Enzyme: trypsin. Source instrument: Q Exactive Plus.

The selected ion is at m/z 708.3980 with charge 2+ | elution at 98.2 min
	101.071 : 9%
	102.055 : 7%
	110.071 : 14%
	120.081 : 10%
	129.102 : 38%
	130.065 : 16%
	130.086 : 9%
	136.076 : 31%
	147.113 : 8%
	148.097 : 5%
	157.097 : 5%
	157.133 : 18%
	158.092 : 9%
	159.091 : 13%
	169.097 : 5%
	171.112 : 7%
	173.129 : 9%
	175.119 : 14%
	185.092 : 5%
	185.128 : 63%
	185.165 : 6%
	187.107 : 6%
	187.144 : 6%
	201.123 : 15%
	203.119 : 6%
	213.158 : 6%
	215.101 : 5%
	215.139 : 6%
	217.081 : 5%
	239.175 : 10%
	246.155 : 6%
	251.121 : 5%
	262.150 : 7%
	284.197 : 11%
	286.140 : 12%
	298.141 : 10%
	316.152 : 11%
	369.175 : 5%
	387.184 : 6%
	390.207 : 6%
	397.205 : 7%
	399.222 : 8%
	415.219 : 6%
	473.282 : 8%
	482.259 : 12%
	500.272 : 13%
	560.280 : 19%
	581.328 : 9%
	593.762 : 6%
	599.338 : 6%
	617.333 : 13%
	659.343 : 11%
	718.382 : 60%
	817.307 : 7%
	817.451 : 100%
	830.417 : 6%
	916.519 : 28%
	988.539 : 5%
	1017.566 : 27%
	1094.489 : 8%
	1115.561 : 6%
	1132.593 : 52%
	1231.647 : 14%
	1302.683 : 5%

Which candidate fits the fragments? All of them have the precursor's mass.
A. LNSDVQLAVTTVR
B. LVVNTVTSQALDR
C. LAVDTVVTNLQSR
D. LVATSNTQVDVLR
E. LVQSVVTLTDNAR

C
Count the b and y ions that match: 2 for A, 3 for B, 14 for C, 5 for D and 5 for E.

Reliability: confident
Explained peaks: {"y1": 175.119, "y2": 262.150, "y3": 390.207, "y5": 617.333, "y6": 718.382, "y7": 817.451, "y8": 916.519, "y9": 1017.566, "y10": 1132.593, "b2": 185.128, "b3": 284.197, "b4": 399.222, "b5": 500.272, "b6": 599.338, "y1-NH3": 158.092, "y10-NH3": 1115.561, "b5-H2O": 482.259, "b6-H2O": 581.328, "a2": 157.133, "internal AV": 171.112, "internal TV-CO": 173.129, "internal VD-CO": 187.107, "internal TV": 201.123, "internal VD": 215.101, "internal DT": 217.081, "internal AVD": 286.140, "internal VDT-H2O": 298.141, "internal VDT": 316.152, "internal AVDT": 387.184, "internal VDTV": 415.219, "Q immonium": 101.071}